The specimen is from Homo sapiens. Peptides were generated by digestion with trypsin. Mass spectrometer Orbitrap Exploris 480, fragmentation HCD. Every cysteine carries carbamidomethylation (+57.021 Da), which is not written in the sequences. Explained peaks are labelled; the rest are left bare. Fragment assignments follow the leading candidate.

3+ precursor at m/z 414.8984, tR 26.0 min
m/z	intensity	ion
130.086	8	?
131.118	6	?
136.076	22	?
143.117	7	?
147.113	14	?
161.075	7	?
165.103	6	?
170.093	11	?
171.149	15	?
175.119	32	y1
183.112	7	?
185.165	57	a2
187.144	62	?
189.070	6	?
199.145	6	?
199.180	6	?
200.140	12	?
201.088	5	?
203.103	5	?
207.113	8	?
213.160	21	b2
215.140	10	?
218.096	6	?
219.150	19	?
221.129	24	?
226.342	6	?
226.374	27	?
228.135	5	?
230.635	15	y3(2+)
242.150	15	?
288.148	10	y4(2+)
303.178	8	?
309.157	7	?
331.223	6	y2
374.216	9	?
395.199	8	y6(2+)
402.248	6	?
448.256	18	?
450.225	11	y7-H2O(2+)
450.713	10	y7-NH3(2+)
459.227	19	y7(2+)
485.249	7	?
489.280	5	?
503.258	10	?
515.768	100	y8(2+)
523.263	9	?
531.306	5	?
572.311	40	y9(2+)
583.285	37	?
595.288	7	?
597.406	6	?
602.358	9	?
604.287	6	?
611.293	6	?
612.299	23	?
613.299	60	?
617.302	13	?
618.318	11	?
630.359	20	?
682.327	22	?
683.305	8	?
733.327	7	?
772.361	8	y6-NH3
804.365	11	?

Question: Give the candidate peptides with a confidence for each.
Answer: VLLQVDDERR [confident]

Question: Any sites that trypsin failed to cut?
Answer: 1 altogether: after R9.

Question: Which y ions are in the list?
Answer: y1, y2, y3, y4, y6, y7, y8 and y9.